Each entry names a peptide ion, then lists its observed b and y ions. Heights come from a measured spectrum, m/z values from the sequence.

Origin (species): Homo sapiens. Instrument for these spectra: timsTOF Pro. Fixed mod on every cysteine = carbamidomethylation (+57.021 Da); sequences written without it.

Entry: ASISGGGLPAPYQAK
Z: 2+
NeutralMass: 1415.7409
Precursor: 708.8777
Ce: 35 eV
peaks:
  - [346.2085, 43, "y3"]
  - [509.2718, 37, "y4"]
  - [606.3246, 55, "y5"]
  - [643.3409, 56, "b8"]
  - [677.3617, 84, "y6"]
  - [774.4145, 97, "y7"]
  - [811.4308, 79, "b10"]
  - [887.4985, 90, "y8"]
  - [944.5200, 100, "y9"]
  - [1001.5414, 72, "y10"]
  - [1058.5629, 76, "y11"]
  - [1145.5950, 40, "y12"]

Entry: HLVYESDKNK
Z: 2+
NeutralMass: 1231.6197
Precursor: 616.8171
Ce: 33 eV
peaks:
  - [350.2187, 66, "b3"]
  - [729.3566, 100, "b6"]
  - [883.4156, 46, "y7"]
  - [982.4840, 39, "y8"]
  - [1095.5681, 16, "y9"]

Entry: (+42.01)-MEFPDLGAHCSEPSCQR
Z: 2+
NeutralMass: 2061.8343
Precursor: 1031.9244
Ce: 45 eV
peaks:
  - [303.1009, 66, "b2"]
  - [647.2930, 55, "y5"]
  - [775.3331, 26, "b6"]
  - [776.3356, 54, "y6"]
  - [832.3546, 19, "b7"]
  - [863.3676, 62, "y7"]
  - [1023.3983, 100, "y8"]
  - [1040.4506, 40, "b9"]
  - [1160.4572, 49, "y9"]
  - [1288.5157, 47, "y11"]
  - [1401.5999, 12, "y12"]
  - [1613.6794, 51, "y14"]